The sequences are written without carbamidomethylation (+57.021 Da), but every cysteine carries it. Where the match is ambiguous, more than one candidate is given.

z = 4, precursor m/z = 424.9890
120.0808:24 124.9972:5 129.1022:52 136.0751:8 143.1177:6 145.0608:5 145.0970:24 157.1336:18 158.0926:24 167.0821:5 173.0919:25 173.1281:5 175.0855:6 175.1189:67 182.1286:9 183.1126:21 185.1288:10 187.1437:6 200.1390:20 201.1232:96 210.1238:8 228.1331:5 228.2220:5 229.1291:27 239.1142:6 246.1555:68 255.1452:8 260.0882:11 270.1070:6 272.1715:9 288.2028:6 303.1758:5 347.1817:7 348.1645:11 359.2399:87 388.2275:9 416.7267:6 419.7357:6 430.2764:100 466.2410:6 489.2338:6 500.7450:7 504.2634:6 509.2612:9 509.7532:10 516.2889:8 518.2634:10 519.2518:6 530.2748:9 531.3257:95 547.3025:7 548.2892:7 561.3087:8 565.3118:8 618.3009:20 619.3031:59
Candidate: QVHTVKSGDTLTAIAR
Certainty: 99%
Mods: none; Chemical formula: C72H125N23O24; Monoisotopic mass: 1695.9268 Da; Error: +0.1 ppm; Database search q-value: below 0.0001; Taxon: Caulobacter vibrioides; Observed mass: 1695.927 Da; Stretches of unproven order: Q1-V2, H3-T4, K6-L11
Peak labels: {"145.0608": "SG internal", "145.0970": "TA-CO internal", "157.1336": "AI-CO internal", "158.0926": "y1-NH3+", "173.0919": "TA internal", "173.1281": "TV-CO internal", "175.1189": "y1+", "183.1126": "TV-H2O internal", "185.1288": "AI internal", "200.1390": "a2+", "201.1232": "TV internal", "210.1238": "b2-H2O+", "228.1331": "b2+", "229.1291": "y2-NH3+", "239.1142": "HT internal", "246.1555": "y2+", "260.0882": "SGD internal", "347.1817": "b3-H2O+", "348.1645": "b3-NH3+", "359.2399": "y3+", "430.2764": "y4+", "466.2410": "b4+", "518.2634": "b10-H2O++", "531.3257": "y5+", "547.3025": "b5-H2O+", "548.2892": "b5-NH3+", "565.3118": "b5+"}

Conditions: The sample was prepared from Caulobacter vibrioides. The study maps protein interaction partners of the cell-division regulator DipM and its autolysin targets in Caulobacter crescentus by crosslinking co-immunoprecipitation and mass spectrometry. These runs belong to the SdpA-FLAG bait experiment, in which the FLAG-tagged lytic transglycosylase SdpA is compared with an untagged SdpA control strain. Proteins were digested with trypsin. Data were collected with HCD fragmentation on Q Exactive Plus.